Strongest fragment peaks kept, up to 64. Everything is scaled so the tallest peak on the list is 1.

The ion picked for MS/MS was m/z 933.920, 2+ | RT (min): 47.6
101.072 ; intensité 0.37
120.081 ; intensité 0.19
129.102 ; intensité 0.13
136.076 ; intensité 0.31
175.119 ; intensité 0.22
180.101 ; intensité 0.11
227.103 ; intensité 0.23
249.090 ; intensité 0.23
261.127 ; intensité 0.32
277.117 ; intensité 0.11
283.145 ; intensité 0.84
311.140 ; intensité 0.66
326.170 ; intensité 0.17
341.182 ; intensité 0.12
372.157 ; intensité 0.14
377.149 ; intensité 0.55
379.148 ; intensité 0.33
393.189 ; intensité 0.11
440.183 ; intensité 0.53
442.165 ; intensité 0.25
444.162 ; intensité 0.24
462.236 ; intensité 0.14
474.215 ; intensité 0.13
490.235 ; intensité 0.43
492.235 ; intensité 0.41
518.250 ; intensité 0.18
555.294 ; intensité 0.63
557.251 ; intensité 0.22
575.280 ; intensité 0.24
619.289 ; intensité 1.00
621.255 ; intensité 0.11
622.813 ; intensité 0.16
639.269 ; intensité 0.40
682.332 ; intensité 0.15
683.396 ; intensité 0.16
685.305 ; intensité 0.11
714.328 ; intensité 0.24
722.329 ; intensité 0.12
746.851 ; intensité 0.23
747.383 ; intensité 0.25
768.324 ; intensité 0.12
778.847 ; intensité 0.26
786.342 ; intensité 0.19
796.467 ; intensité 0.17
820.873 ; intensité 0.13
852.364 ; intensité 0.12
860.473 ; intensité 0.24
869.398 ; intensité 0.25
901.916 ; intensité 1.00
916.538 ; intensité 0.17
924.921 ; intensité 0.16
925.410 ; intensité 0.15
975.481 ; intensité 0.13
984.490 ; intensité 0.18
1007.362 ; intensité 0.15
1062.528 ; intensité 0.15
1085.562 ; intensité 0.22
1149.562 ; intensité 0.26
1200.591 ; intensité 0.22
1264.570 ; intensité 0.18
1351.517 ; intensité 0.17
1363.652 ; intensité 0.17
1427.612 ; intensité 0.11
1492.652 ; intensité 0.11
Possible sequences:
* YFEYDSSDLKPEAM(+15.99)R - 0.99
Molecular formula: C82H119N19O29S; Bond coverage: 11 of 14; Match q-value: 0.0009; Neutral mass: 1865.825 Da; Peptide ends: one end was not made by the enzyme; Order taken from the database: Y1-F2, P11-E12, A13-M14
Identified fragments:
101.072 ; intensité 0.37 <?>
120.081 ; intensité 0.19 <immonium F>
129.102 ; intensité 0.13 <?>
136.076 ; intensité 0.31 <immonium Y>
175.119 ; intensité 0.22 <y1>
180.101 ; intensité 0.11 <?>
227.103 ; intensité 0.23 <?>
249.090 ; intensité 0.23 <?>
261.127 ; intensité 0.32 <?>
277.117 ; intensité 0.11 <?>
283.145 ; intensité 0.84 <a2>
311.140 ; intensité 0.66 <b2>
326.170 ; intensité 0.17 <?>
341.182 ; intensité 0.12 <?>
372.157 ; intensité 0.14 <?>
377.149 ; intensité 0.55 <?>
379.148 ; intensité 0.33 <?>
393.189 ; intensité 0.11 <y3>
440.183 ; intensité 0.53 <b3>
442.165 ; intensité 0.25 <?>
444.162 ; intensité 0.24 <?>
462.236 ; intensité 0.14 <?>
474.215 ; intensité 0.13 <?>
490.235 ; intensité 0.43 <?>
492.235 ; intensité 0.41 <?>
518.250 ; intensité 0.18 <?>
555.294 ; intensité 0.63 <?>
557.251 ; intensité 0.22 <?>
575.280 ; intensité 0.24 <y10 2+>
619.289 ; intensité 1.00 <y5>
621.255 ; intensité 0.11 <?>
622.813 ; intensité 0.16 <?>
639.269 ; intensité 0.40 <?>
682.332 ; intensité 0.15 <y12-CH4SO 2+>
683.396 ; intensité 0.16 <?>
685.305 ; intensité 0.11 <?>
714.328 ; intensité 0.24 <y12 2+>
722.329 ; intensité 0.12 <?>
746.851 ; intensité 0.23 <y13-CH4SO 2+>
747.383 ; intensité 0.25 <y6>
768.324 ; intensité 0.12 <?>
778.847 ; intensité 0.26 <y13 2+>
786.342 ; intensité 0.19 <?>
796.467 ; intensité 0.17 <y7-CH4SO>
820.873 ; intensité 0.13 <?>
852.364 ; intensité 0.12 <?>
860.473 ; intensité 0.24 <y7>
869.398 ; intensité 0.25 <?>
901.916 ; intensité 1.00 <precursor-CH4SO 2+>
916.538 ; intensité 0.17 <?>
924.921 ; intensité 0.16 <precursor-H2O 2+>
925.410 ; intensité 0.15 <precursor-NH3 2+>
975.481 ; intensité 0.13 <y8>
984.490 ; intensité 0.18 <?>
1007.362 ; intensité 0.15 <b8>
1062.528 ; intensité 0.15 <y9>
1085.562 ; intensité 0.22 <y10-CH4SO>
1149.562 ; intensité 0.26 <y10>
1200.591 ; intensité 0.22 <y11-CH4SO>
1264.570 ; intensité 0.18 <y11>
1351.517 ; intensité 0.17 <?>
1363.652 ; intensité 0.17 <y12-CH4SO>
1427.612 ; intensité 0.11 <?>
1492.652 ; intensité 0.11 <?>

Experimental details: Digestion: trypsin. Peptides were fragmented with HCD and the spectra were recorded on Q Exactive.